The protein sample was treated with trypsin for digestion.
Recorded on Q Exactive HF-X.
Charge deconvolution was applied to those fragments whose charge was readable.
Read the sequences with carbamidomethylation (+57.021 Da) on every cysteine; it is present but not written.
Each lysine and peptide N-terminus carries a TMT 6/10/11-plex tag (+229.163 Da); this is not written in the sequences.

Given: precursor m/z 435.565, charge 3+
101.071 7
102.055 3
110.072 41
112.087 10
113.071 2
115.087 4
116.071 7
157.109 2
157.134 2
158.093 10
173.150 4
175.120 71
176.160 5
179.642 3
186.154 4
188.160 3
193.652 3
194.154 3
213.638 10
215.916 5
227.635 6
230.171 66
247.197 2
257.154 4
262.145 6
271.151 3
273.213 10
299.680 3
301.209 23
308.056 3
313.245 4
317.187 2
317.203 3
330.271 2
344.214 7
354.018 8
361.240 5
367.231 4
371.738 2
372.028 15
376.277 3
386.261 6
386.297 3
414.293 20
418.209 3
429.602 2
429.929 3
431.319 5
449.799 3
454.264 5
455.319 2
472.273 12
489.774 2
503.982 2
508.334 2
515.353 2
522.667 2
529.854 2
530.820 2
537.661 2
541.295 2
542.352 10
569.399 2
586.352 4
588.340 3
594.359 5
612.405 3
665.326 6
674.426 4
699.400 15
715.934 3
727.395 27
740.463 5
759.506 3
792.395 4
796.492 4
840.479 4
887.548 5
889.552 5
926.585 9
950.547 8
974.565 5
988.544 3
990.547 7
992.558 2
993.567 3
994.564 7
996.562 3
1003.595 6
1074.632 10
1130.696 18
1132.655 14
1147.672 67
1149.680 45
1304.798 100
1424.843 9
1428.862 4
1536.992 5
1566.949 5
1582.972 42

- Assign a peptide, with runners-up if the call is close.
  SHSVTEPYR
How sure: 85%

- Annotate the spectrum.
  imm. E 102.06, imm. H 110.07, imm. R-NH3 112.09, y1-H2O 157.11, y1-NH3 158.09, y1 175.12, b2++ 227.64, tag ion 230.17, b3-H2O++ 262.15, b3++ 271.15, b1 317.20, y3-NH3 418.21, b2 454.26, b3 541.30, y5 665.33